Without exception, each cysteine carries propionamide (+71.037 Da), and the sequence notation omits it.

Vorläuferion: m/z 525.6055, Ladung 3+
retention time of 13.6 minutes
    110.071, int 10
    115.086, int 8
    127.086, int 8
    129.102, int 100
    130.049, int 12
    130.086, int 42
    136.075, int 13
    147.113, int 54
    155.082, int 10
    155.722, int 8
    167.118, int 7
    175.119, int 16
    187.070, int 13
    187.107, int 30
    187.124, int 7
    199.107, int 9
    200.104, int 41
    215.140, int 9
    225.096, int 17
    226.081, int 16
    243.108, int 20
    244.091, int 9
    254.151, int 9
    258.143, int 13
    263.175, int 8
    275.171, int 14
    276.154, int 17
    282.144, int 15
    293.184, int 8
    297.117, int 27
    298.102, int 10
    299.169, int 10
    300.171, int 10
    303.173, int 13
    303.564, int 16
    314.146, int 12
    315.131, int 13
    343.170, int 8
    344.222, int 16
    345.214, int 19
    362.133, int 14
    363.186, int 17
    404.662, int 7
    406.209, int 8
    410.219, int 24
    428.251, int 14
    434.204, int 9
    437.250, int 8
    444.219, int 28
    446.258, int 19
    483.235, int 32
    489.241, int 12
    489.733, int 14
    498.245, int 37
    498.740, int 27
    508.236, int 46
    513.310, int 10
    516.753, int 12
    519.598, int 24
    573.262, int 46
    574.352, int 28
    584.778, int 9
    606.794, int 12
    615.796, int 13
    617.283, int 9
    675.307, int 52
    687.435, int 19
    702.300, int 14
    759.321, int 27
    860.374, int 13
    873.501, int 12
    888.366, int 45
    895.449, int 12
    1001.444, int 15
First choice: RSEAEEGEIKTPTK [very high, 99%]
Elemental formula: C65H111N19O26
Monoisotopic mass: 1573.7948 Da
Mass error: -0.1 ppm
Explained intensity: 41%
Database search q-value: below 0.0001
From protein: Erythrocyte membrane protein band 4.1 like 1 (EPB41L1, A0A3Q1MGI4)
Species: Bos taurus
Order not fixed by the main ion series: R1-A4, P12-T13
Fragment assignments:
129.10,y1-H2O
130.09,y1-NH3
147.11,y1
344.22,y6²⁺
345.21,y3
428.25,y4-H2O
437.25,y8²⁺
444.22,b4
446.26,y4
519.60,prec-H2O³⁺
573.26,b5
574.35,y5
606.79,b11-H2O²⁺
615.80,b11²⁺
687.44,y6
702.30,b6
759.32,b7
860.37,a8
873.50,y8
888.37,b8
1001.44,b9

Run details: Material from Bos taurus was analysed. The sample: strain: German Holstein; material: kidney cortex and medulla; medium: total mixed ration, 15% crude protein. Protease for the digest: trypsin. Mass spectrometer: Q Exactive HF.